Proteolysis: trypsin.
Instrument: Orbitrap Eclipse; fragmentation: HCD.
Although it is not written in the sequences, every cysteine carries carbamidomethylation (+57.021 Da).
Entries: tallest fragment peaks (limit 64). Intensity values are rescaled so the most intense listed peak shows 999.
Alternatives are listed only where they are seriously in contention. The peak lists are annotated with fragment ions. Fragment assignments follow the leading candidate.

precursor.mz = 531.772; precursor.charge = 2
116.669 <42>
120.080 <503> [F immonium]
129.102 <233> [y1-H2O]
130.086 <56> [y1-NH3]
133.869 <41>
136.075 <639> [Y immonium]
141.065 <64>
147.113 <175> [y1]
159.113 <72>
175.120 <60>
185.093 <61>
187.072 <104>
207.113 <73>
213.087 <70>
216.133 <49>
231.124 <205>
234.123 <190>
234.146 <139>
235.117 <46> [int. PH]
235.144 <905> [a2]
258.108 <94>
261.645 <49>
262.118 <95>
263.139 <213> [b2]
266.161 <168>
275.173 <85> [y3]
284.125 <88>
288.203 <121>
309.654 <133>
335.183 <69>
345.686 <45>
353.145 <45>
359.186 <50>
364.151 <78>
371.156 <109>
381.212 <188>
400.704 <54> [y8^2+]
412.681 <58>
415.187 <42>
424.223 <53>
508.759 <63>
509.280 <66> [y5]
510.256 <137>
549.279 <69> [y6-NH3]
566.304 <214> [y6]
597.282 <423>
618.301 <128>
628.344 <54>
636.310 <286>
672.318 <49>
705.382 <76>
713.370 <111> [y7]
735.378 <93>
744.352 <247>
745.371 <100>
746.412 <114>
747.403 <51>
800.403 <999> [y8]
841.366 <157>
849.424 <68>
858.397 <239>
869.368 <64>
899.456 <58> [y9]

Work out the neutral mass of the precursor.
(m/z − 1.00728) × 2 = 1061.529 Da.

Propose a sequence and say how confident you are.
YVSFGPHAGK
Estimated confidence: secure

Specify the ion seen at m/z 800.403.
The identity of the m/z 800.403 peak is y8: the last 8 residues (SFGPHAGK), charge 1+.

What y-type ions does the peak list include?
y1, y3, y5, y6, y7, y8 and y9.

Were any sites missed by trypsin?
None were missed.